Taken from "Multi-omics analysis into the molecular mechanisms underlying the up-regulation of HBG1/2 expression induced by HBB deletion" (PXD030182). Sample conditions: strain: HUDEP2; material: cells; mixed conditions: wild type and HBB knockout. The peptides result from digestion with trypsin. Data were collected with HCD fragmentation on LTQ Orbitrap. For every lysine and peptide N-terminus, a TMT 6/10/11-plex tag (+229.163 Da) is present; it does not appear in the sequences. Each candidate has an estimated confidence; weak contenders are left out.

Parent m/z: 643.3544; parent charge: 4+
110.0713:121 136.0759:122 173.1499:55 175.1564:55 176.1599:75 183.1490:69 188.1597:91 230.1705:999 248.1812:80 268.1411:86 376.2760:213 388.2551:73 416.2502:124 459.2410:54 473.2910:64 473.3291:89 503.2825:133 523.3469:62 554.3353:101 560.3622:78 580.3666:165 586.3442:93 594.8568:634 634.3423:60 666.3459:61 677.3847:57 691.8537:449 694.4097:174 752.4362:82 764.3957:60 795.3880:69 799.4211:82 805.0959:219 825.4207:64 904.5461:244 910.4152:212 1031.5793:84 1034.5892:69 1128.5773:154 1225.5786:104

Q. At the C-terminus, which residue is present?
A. Lysine, i.e. K.

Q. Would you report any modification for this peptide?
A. No reportable modification.

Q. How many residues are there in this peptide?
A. Residues: 15.

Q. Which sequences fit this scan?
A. WSYEDKDQRPLNGFK (firm, 99%)

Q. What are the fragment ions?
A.
* 376.2760 = y1
* 523.3469 = y2
* 580.3666 = y3
* 694.4097 = y4
* 904.5461 = y6
* 594.8568 = y8²⁺
* 554.3353 = y10³⁺
* 416.2502 = b1
* 503.2825 = b2
* 666.3459 = b3
* 795.3880 = b4
* 910.4152 = b5
* 634.3423 = b6²⁺
* 691.8537 = b7²⁺
* 677.3847 = y4-NH3
* 586.3442 = y8-NH3²⁺
* 825.4207 = b9-NH3²⁺
* 388.2551 = a1
* 473.2910 = internal DK
* 136.0759 = imm Y
* 230.1705 = tag ion

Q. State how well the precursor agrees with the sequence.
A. The mass error is -0.5 ppm, as the calculated m/z is 643.3547.

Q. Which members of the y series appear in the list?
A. y1, y2, y3, y4, y6, y8 and y10.

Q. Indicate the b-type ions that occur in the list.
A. b1, b2, b3, b4, b5, b6 and b7.

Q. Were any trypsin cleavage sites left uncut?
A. Yes; the enzyme missed 1, after K6.